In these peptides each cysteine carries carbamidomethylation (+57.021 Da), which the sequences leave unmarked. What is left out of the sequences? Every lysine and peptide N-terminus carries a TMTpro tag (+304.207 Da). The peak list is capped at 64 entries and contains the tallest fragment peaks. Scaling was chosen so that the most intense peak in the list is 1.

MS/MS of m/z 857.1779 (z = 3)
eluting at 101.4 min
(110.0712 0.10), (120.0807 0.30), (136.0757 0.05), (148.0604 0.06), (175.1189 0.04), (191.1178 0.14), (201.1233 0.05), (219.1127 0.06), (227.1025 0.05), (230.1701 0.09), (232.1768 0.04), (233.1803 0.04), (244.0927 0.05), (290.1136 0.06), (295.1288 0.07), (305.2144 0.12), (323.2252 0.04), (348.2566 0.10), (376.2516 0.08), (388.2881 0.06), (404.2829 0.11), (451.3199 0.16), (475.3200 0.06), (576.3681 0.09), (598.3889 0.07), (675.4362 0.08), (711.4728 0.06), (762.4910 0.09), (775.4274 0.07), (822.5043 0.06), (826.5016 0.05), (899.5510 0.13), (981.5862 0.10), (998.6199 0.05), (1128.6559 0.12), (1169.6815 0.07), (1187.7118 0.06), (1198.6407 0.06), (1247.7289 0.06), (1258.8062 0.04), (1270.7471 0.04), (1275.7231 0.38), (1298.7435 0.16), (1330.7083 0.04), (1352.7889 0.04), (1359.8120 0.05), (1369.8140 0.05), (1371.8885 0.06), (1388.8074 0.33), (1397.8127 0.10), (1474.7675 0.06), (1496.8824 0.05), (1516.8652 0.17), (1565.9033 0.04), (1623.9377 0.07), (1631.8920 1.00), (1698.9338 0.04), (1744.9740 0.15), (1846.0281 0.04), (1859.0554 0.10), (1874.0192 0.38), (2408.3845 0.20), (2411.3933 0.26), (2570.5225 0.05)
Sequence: AVTVFFNDIKDIFK (prob. 99%)
Molecular formula: C104[13C]21H196N20[15N]6O30
Mass error: -0.7 ppm
Matched intensity: 21%
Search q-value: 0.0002
Source protein: Monocarboxylate transporter 2 (Slc16a7, Q63344)
Residues: 45-58
Taxon: Rattus norvegicus
Neutral mass: 2568.512 Da
Residues whose order the peaks leave open: F6-D8
Fragment matches: 451.3199 -> y1, 598.3889 -> y2, 711.4728 -> y3, 826.5016 -> y4, 1258.8062 -> y5, 1371.8885 -> y6, 376.2516 -> b1, 475.3200 -> b2, 576.3681 -> b3, 675.4362 -> b4, 822.5043 -> b5, 1198.6407 -> b8, 1859.0554 -> b11, 348.2566 -> a1, 120.0807 -> immonium F, 305.2144 -> cleaved tag

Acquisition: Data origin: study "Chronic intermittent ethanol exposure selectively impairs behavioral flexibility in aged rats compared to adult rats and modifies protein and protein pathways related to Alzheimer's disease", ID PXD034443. The material is from Rattus norvegicus. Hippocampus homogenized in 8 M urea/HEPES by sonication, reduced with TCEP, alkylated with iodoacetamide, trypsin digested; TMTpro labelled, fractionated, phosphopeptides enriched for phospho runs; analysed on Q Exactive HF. Proteins were subjected to digestion with trypsin. The mass spectrometer used for acquisition was Q Exactive HF.